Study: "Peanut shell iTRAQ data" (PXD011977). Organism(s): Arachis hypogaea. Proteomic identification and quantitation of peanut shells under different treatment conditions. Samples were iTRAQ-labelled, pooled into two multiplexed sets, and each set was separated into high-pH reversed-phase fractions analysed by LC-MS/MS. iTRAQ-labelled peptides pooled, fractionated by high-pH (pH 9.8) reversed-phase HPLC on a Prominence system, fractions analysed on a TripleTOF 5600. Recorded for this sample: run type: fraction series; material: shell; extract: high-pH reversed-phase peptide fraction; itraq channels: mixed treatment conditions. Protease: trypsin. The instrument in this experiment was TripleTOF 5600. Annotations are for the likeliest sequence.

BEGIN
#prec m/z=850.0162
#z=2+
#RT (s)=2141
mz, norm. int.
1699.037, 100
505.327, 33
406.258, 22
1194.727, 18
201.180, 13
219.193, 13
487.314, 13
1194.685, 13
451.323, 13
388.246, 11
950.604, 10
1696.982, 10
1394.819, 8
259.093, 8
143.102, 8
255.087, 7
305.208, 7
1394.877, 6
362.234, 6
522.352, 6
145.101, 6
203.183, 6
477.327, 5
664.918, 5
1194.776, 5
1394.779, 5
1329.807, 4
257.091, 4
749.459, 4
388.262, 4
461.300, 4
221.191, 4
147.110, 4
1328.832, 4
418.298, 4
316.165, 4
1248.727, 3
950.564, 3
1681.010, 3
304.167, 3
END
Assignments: 451.323 (y_1); 522.352 (y_2); 950.604 (y_6); 1194.727 (y_8); 406.258 (b_1); 505.327 (b_2); 749.459 (b_4); 1248.727 (b_9); 487.314 (b_2-H2O); 477.327 (a_2); 1699.037 (parent); 316.165 (int FPA)
Best match: (+304.21)-TVPFPAFLAK(+304.21)
Chance of being right: 99%
PTMs: an iTRAQ 8-plex tag on the N-terminus and an iTRAQ 8-plex tag on K10 | Chemical formula: C69[13C]14H131N17[15N]2O18 | Precursor error: -8.9 ppm | Backbone bonds with an ion: 5 of 9